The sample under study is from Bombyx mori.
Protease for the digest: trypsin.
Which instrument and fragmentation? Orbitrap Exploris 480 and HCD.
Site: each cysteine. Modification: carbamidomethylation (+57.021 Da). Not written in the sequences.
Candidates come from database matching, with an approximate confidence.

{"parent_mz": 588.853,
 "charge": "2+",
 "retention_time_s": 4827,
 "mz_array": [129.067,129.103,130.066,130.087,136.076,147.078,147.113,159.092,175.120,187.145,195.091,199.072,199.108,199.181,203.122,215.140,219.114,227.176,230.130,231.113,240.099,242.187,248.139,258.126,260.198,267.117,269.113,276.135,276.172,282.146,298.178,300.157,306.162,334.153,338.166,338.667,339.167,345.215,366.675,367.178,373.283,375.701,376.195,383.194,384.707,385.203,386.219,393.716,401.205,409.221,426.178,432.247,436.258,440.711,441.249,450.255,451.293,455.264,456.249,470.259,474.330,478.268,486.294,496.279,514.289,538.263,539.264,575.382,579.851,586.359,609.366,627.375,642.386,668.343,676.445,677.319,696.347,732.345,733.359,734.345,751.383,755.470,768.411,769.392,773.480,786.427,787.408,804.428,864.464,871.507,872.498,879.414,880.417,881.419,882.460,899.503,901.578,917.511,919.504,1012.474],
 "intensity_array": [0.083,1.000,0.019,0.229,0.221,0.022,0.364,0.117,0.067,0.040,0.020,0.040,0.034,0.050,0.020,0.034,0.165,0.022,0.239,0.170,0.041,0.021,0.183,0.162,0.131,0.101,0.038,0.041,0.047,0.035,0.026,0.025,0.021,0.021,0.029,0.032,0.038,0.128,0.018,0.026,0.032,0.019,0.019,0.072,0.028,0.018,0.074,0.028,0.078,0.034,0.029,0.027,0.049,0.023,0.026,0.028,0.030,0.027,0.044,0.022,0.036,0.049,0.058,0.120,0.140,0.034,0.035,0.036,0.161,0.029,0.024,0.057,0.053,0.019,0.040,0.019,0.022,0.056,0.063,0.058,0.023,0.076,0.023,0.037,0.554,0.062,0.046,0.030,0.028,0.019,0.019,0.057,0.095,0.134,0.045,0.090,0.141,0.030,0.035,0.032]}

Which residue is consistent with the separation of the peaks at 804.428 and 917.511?
The gap amounts to 113.083; the matching residue is leucine or isoleucine (L/I) at residue mass 113.084.

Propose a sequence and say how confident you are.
{"QFKPTTTLIK": "confident, 99%"}

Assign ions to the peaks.
y1-H2O	129.103
y1-NH3	130.087
y1	147.113
y2-H2O	242.187
a2	248.139
b2-H2O	258.126
y2	260.198
b2	276.135
internal-PTT-H2O	282.146
internal-PTT	300.157
y3	373.283
b3-H2O	386.219
b7-H2O 2+	393.716
internal-PTTT	401.205
b8-H2O 2+	450.255
y8 2+	451.293
y4	474.330
internal-PTTTL	514.289
y5	575.382
parent-H2O 2+	579.851
internal-PTTTLI	627.375
y7-H2O	755.470
y7	773.480
b7-NH3	787.408
b7	804.428
b8-H2O	899.503
y8	901.578
b8	917.511

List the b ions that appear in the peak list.
b2, b7 and b8.

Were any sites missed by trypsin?
No, none.